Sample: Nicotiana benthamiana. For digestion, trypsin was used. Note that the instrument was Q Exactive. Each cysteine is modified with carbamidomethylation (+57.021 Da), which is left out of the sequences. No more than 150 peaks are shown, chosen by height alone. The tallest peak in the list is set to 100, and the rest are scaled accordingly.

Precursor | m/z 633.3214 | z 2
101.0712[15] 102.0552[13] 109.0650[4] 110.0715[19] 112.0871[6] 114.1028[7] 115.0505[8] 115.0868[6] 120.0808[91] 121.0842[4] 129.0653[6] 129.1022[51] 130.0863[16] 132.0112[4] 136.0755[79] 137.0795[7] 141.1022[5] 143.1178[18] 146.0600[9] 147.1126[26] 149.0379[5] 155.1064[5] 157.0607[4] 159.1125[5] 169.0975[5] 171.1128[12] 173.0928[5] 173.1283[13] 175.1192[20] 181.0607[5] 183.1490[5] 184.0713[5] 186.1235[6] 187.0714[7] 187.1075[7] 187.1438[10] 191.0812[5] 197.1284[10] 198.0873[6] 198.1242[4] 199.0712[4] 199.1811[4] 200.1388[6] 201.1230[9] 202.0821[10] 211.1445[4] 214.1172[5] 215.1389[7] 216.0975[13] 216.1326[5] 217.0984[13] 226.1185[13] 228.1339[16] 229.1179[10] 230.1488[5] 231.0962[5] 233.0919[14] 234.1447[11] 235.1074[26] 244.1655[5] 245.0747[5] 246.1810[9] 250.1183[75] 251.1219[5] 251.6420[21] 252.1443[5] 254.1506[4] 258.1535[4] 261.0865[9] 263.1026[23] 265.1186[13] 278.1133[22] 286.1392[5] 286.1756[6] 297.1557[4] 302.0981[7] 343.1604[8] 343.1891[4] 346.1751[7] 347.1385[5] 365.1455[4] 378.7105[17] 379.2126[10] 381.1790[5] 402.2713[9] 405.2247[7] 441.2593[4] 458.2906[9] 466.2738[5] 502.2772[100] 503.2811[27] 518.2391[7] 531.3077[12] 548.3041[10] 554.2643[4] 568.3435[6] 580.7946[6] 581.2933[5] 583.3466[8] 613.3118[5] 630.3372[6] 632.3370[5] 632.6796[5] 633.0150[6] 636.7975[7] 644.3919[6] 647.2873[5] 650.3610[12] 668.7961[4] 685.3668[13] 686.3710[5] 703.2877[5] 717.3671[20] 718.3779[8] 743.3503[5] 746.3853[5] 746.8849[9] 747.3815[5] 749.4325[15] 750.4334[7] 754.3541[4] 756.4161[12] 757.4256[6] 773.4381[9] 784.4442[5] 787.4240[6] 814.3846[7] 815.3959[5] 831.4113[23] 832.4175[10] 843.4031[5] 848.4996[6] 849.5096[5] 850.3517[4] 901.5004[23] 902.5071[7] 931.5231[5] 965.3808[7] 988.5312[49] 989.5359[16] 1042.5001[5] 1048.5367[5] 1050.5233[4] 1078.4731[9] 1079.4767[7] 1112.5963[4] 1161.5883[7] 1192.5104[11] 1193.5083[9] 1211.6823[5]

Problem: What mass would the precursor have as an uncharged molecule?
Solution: In daltons, 1264.628, from (m/z − 1.00728) × 2.

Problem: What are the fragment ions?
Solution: 102.0552 -> imm E, 129.1022 -> y1-H2O, 130.0863 -> y1-NH3, 136.0755 -> imm Y, 137.0795 -> imm Y isotope, 147.1126 -> y1, 198.0873 -> internal SGA-H2O, 216.0975 -> internal SGA, 246.1810 -> y2, 250.1183 -> a2, 251.1219 -> a2 isotope, 261.0865 -> b2-NH3, 278.1133 -> b2, 286.1392 -> internal EGV, 347.1385 -> b3-H2O, 365.1455 -> b3, 378.7105 -> y7-NH3++, 379.2126 -> y7-NH3++ isotope, 402.2713 -> y4, 531.3077 -> y5, 644.3919 -> y6, 756.4161 -> y7-NH3, 757.4256 -> y7-NH3 isotope, 773.4381 -> y7, 901.5004 -> y9, 902.5071 -> y9 isotope, 988.5312 -> y10, 989.5359 -> y10 isotope

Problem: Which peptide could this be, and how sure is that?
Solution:
1) NYSGAELEGVVK, probability 99%

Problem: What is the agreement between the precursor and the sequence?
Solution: The error is -1.3 ppm relative to the theoretical m/z of 633.3222.

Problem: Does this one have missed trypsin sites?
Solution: None.

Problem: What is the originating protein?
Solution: Vesicle-fusing ATPase (LOC104212421, A0A1U7VCD0, Nicotiana sylvestris), residues 431 to 442; number of other genes with the same peptide: 2.